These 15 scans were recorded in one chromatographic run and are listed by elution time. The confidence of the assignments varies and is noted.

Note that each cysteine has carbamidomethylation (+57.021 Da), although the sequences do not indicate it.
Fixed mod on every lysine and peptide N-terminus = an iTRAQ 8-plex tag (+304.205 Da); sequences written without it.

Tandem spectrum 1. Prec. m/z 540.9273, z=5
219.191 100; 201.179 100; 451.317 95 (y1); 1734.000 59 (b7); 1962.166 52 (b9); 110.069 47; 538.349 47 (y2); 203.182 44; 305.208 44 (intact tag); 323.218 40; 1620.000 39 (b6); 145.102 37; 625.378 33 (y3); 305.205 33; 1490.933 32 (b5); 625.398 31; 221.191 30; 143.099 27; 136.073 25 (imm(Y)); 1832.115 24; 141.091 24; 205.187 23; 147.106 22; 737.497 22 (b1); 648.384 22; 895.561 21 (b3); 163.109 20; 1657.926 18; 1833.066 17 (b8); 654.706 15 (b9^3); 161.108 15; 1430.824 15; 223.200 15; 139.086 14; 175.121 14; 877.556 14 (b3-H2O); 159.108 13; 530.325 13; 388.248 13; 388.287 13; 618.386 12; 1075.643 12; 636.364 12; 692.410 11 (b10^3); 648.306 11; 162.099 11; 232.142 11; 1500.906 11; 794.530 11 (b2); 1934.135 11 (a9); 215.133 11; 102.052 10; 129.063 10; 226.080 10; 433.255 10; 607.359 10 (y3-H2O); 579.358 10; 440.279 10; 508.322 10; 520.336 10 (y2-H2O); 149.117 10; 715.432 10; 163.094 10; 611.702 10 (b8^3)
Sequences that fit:
1. KGTYKENVEISSK with an M+1 precursor, probability 0.90
2. KGTYKEN(+0.98)VEISSK, probability 0.05
The extra dalton could be deamidation or an isotope peak.
Share of listed intensity explained: 38%

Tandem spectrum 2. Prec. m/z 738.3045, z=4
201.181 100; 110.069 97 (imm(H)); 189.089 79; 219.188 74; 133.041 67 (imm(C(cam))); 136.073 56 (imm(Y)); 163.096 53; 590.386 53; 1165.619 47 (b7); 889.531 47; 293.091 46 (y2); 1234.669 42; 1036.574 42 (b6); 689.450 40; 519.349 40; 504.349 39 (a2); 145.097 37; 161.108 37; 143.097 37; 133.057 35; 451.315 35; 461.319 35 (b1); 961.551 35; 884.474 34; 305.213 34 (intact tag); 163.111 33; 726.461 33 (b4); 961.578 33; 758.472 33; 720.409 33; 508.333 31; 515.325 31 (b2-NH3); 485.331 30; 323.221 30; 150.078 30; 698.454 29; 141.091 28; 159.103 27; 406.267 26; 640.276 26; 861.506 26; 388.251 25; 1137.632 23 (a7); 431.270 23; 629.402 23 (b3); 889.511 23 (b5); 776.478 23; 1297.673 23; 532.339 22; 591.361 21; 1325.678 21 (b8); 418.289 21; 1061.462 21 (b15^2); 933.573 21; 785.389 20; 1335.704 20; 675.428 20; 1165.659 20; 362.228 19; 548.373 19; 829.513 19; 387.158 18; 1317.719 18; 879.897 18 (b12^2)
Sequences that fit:
1. RAPPYFECTCGDTFDHCPAACN, probability 0.90
Share of listed intensity explained: 30%
Specificity: one end was not made by the enzyme

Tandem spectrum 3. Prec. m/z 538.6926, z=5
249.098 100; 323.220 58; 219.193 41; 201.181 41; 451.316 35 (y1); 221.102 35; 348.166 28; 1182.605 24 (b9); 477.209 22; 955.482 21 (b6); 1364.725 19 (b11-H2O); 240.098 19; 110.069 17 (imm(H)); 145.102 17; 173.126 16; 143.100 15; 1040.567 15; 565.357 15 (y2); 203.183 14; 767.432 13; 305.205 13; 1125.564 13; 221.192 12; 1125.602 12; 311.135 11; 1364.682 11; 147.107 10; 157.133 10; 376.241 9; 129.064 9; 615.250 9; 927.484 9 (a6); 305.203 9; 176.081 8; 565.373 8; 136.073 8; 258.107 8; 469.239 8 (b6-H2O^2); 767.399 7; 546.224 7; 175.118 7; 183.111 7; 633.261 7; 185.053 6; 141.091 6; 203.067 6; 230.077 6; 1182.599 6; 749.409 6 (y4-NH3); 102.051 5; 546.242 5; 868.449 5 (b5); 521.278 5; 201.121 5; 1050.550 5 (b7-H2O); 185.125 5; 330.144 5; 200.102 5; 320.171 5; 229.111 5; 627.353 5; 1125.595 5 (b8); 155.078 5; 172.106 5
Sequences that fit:
1. Q(-17.03)HVESSLGGVTVEEAISNNK, probability 0.30
2. QHVESSLGGVTVEEAISN(-17.03)NK, probability 0.10
3. something unlisted, probability 0.60
Too few site-determining ions to place the modification firmly.

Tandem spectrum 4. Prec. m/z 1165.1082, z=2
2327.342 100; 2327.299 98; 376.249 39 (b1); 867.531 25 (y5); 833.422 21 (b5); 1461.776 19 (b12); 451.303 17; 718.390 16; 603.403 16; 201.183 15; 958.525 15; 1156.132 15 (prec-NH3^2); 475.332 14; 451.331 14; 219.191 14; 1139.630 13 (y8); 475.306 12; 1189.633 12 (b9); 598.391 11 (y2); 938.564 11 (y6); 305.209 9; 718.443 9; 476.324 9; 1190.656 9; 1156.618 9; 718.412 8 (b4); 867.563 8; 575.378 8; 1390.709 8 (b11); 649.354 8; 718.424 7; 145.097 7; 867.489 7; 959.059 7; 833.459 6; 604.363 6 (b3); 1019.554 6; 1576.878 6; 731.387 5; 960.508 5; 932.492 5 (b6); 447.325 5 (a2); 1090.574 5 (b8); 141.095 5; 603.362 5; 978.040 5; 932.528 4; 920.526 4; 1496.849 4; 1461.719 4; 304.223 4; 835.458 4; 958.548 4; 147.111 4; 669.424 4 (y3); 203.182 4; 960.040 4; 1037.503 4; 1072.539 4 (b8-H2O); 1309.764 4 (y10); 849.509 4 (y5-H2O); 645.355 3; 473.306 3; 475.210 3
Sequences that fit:
1. AVQ(+0.98)NDVSAVSNAPTAFK with an M+1 precursor, probability 0.90
Share of listed intensity explained: 29%

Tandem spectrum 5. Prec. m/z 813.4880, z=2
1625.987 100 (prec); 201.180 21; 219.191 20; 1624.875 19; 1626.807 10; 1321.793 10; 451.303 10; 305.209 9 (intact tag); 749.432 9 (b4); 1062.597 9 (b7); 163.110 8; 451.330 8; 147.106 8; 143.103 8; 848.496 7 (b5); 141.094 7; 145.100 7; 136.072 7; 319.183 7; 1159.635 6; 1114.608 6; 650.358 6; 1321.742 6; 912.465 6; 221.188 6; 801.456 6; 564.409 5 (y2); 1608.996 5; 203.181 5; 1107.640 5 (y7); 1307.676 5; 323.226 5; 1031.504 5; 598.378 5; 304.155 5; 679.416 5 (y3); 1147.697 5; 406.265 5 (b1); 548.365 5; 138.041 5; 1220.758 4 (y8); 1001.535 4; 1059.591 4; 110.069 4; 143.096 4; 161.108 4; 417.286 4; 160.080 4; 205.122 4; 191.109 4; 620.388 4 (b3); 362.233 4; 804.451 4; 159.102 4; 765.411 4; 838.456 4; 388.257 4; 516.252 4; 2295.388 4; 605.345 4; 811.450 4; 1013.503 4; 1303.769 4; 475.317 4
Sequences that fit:
1. TITEVVDLK, probability 0.85
2. something unlisted, probability 0.15
Share of listed intensity explained: 33%
Specificity: one end was not made by the enzyme

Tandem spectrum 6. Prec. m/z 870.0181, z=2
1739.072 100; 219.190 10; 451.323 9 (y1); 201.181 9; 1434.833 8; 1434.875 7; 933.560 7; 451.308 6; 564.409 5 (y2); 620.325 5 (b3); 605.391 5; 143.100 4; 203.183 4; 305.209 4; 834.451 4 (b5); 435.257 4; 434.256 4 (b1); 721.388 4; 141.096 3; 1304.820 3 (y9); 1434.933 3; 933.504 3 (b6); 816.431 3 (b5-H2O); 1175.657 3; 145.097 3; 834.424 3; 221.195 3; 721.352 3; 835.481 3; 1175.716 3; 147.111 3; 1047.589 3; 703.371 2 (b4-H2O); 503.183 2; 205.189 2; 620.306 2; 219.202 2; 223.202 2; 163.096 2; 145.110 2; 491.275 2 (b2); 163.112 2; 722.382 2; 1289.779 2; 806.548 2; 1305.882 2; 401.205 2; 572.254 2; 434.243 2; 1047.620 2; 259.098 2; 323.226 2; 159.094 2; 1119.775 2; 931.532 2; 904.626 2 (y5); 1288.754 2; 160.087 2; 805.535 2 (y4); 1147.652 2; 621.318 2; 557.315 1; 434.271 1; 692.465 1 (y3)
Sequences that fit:
1. EGETIVLQLK with an M+1 precursor, probability 0.90
Share of listed intensity explained: 15%

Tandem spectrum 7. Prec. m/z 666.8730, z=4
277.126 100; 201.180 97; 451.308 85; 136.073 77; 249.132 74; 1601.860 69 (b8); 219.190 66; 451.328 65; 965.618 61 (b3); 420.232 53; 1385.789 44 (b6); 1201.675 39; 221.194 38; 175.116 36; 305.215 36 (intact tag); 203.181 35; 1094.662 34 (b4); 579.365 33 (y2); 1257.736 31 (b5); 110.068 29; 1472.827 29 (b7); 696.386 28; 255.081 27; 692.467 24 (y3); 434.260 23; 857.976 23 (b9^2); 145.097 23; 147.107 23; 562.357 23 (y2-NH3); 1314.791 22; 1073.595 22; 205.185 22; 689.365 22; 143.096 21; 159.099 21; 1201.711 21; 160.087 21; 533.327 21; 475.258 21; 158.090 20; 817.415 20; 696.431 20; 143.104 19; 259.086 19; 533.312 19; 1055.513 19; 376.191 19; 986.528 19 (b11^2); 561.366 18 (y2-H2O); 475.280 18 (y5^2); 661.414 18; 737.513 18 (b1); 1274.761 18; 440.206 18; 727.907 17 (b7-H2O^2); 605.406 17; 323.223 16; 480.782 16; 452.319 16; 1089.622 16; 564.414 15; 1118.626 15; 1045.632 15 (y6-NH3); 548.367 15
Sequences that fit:
1. KLDEYQSELQELQK with an M+1 precursor, probability 0.98
Share of listed intensity explained: 26%

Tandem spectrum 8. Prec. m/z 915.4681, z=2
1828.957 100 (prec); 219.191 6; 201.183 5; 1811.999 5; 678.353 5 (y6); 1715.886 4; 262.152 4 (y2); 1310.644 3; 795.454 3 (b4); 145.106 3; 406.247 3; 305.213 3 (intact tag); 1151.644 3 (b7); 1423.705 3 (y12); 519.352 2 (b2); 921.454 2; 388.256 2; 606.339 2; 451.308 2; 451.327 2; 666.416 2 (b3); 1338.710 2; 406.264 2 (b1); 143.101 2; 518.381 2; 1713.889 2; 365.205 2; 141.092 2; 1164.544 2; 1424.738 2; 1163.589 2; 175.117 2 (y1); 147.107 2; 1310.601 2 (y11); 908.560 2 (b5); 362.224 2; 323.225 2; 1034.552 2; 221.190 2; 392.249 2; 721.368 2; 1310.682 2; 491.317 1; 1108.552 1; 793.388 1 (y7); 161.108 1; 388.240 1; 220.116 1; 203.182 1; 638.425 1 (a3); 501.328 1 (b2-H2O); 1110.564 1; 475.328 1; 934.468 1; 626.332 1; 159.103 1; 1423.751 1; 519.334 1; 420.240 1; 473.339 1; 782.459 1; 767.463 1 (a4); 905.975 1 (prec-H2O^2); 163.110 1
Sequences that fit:
1. TIFEIQDSSLESR with an M+1 precursor, probability 0.75
2. something unlisted, probability 0.25

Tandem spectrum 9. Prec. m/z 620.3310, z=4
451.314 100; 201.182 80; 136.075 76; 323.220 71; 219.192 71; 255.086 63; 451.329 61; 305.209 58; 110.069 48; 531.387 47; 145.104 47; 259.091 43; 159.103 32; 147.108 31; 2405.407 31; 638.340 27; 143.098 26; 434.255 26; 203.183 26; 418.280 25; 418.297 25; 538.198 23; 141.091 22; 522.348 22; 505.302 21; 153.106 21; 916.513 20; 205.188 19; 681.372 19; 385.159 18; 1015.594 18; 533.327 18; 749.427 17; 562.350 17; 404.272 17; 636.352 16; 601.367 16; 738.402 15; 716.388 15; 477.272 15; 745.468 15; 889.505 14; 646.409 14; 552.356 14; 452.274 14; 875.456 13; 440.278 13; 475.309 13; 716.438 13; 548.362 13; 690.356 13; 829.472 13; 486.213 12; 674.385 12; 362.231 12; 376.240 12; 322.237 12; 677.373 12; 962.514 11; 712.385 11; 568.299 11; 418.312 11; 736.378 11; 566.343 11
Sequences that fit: unknown

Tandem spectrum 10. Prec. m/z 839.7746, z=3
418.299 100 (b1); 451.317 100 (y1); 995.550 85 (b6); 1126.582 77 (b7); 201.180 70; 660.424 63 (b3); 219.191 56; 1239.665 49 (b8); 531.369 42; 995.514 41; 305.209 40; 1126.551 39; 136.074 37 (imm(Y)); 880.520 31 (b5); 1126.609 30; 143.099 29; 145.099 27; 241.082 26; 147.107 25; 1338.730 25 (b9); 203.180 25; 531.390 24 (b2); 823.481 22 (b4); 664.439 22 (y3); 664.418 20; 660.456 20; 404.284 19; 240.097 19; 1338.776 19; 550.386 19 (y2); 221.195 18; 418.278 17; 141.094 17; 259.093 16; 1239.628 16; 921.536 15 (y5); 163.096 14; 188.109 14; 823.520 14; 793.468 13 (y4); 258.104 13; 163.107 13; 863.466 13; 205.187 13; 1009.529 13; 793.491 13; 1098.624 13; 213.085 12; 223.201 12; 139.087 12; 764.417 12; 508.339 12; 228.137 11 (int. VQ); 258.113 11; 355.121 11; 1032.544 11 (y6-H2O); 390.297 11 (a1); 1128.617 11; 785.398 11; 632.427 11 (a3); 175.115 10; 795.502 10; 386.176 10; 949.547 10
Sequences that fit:
1. LLEYGN(+0.98)MLVQEQENVK with an M+1 precursor, probability 0.80
2. LLEYGN(+0.98)MLVQ(+0.98)EQENVK, probability 0.10
The extra dalton could be deamidation or an isotope peak.

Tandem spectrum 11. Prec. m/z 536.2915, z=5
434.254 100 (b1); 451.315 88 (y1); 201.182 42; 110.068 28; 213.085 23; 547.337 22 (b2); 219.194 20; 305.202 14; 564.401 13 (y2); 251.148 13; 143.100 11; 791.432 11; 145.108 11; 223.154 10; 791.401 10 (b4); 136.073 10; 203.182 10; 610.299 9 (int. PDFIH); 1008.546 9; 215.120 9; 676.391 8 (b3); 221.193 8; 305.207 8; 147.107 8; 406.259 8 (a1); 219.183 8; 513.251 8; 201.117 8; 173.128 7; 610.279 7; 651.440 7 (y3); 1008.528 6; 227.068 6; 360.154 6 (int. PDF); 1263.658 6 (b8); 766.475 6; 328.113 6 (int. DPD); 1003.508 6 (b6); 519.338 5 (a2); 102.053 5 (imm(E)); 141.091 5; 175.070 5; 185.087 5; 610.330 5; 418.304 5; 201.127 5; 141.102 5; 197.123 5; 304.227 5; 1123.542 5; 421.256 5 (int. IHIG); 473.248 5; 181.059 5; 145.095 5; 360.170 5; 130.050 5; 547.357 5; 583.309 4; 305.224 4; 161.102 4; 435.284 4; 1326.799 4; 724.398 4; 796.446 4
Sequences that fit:
1. EIEDPDFIHIGIDINSIK with an M+1 precursor, probability 0.65
2. EIEDPDFIHIGIDIN(+0.98)SIK, probability 0.35
The extra dalton could be deamidation or an isotope peak.

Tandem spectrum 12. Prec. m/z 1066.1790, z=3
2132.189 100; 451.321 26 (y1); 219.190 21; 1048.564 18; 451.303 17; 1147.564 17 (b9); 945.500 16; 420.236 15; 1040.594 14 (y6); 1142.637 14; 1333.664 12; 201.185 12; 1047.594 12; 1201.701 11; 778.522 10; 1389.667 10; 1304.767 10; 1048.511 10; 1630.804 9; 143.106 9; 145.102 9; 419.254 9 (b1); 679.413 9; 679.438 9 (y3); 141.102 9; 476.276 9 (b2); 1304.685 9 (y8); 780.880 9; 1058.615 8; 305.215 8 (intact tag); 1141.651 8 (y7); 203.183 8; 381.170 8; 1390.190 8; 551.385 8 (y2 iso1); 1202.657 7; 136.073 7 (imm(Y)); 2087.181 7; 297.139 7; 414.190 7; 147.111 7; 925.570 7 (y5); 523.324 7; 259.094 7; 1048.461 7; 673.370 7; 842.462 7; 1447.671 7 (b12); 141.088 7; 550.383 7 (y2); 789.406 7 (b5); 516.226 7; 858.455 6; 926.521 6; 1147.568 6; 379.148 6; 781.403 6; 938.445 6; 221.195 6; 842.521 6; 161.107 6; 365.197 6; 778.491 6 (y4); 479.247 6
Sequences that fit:
1. NGPDTSGDVDANLSLMYTN(+0.98)FVEVK with an M+1 precursor, probability 0.80
2. something unlisted, probability 0.20

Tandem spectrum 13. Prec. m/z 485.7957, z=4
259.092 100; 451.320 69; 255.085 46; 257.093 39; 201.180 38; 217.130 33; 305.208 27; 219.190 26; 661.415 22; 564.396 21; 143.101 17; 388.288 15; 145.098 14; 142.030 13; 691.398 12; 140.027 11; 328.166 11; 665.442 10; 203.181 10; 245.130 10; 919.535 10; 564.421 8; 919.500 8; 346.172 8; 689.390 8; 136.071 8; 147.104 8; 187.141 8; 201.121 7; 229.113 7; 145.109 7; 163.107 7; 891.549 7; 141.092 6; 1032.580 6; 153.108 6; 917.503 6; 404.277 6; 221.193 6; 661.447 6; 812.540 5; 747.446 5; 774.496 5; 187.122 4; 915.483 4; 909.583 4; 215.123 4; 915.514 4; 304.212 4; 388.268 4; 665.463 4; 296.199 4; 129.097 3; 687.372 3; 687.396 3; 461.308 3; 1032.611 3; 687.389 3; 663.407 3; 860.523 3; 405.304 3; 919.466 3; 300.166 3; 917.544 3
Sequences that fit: unknown

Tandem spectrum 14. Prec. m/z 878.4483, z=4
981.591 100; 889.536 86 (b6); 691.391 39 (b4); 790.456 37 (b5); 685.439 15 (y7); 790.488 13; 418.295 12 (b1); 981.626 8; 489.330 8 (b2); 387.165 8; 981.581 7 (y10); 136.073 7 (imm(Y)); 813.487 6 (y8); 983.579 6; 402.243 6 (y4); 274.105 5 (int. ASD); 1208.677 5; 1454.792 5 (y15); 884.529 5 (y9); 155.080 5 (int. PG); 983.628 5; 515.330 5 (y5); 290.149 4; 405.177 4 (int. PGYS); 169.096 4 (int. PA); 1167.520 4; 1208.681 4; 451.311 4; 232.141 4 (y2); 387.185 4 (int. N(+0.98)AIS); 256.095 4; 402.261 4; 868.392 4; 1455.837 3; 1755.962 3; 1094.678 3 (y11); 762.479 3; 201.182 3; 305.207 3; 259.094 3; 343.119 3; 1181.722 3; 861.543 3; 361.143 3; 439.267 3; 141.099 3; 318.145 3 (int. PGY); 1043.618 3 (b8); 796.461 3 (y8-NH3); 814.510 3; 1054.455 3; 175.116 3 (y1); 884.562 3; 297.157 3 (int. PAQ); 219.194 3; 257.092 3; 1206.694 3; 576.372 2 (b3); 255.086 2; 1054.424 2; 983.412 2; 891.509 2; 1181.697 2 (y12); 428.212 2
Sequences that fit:
1. LASDVVPGYSFGCVN(+0.98)AISGESIPAQGLLGLGR with an M+1 precursor, probability 0.90
Share of listed intensity explained: 55%

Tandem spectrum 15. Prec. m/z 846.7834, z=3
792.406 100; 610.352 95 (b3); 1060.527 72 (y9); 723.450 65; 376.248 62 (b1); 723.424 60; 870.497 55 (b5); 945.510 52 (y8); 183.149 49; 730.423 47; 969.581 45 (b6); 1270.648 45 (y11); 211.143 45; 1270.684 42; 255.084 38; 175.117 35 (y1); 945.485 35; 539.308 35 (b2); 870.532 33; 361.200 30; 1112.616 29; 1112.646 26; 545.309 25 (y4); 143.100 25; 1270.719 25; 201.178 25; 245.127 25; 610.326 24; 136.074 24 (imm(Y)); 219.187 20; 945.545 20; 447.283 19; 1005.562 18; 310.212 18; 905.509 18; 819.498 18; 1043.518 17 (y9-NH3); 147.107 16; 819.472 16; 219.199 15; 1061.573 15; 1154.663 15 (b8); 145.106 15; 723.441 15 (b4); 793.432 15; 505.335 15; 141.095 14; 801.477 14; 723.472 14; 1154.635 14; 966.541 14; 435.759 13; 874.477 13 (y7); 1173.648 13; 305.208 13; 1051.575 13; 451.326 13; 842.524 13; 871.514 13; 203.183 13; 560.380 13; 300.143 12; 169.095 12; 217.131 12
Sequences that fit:
1. AYAIFVANLPLN(+0.98)ATVEQLER with an M+1 precursor, probability 0.80
2. AYAIFVAN(+0.98)LPLN(+0.98)ATVEQLER, probability 0.10
3. something unlisted, probability 0.10
The extra dalton could be deamidation or an isotope peak.

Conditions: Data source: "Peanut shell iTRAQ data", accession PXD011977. Sample source (organism): Arachis hypogaea. Sample conditions: run type: fraction series; material: shell; extract: high-pH reversed-phase peptide fraction; itraq channels: mixed treatment conditions. The proteins were cleaved with trypsin. Analysis was carried out on TripleTOF 5600.